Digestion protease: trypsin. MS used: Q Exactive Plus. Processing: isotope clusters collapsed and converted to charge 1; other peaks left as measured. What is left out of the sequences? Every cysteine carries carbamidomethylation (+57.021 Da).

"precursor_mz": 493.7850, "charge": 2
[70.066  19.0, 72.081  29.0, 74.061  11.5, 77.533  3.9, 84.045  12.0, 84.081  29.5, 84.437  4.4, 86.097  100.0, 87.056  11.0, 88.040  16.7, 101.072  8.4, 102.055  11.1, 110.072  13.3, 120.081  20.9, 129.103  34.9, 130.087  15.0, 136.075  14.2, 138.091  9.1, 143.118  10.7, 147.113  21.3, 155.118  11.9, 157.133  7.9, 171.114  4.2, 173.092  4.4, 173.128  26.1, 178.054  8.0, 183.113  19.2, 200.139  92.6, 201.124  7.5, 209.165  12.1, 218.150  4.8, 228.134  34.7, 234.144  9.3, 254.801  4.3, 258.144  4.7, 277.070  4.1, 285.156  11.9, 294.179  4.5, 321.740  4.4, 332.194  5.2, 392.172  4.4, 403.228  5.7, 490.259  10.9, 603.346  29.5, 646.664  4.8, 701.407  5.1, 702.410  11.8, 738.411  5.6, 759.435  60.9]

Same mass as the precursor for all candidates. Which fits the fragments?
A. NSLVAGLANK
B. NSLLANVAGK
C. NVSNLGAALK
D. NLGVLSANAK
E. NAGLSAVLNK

D (NLGVLSANAK). Matched b and y fragment ions: 2 for A, 1 for B, 1 for C, 10 for D and 1 for E.

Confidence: 99%
Explained peaks:
| m/z | ion |
|---|---|
| 147.113 | y1 |
| 218.150 | y2 |
| 332.194 | y3 |
| 403.228 | y4 |
| 490.259 | y5 |
| 603.346 | y6 |
| 702.410 | y7 |
| 759.435 | y8 |
| 228.134 | b2 |
| 285.156 | b3 |
| 129.103 | y1-H2O |
| 130.087 | y1-NH3 |
| 201.124 | y2-NH3 |
| 87.056 | a1 |
| 200.139 | a2 |
| 143.118 | int(LG-CO) |
| 171.114 | int(LG) |
| 72.081 | immonium V |
| 84.081 | immonium K-NH3 |
| 86.097 | immonium L/I |